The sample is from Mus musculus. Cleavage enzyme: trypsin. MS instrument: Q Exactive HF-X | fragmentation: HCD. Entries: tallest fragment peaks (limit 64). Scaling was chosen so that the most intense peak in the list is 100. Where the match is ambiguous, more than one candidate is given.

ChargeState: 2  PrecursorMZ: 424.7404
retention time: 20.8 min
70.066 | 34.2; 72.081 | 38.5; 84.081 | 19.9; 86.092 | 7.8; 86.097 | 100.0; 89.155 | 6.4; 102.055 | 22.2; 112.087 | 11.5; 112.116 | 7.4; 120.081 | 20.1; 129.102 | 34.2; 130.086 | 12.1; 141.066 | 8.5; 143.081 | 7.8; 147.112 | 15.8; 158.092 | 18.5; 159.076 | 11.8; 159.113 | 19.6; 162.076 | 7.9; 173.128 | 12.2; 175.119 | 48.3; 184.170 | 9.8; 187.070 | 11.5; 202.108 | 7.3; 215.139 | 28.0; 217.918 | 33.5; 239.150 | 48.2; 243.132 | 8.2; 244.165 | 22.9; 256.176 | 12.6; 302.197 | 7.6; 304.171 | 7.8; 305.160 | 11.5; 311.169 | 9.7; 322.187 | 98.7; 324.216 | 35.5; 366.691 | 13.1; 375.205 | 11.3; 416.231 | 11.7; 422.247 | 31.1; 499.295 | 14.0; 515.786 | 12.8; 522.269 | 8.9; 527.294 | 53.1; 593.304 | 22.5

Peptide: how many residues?
Residue count: 7.

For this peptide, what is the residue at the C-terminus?
R, that is, arginine.

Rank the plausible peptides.
VRAAEFR (98%)

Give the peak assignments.
72.081 (immonium V), 102.055 (immonium E), 112.087 (immonium R-NH3), 120.081 (immonium F), 143.081 (int(AA)), 158.092 (y1-NH3), 175.119 (y1), 239.150 (b2-NH3), 256.176 (b2), 305.160 (y2-NH3), 322.187 (y2), 366.691 (y6-NH3++), 375.205 (y6++), 416.231 (prec-NH3++), 499.295 (a5), 522.269 (y4), 527.294 (b5), 593.304 (y5)

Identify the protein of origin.
A-kinase anchoring protein 17A (Akap17a, A0AAA9WW07), residues 114 to 120.

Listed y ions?
y1, y2, y4, y5 and y6.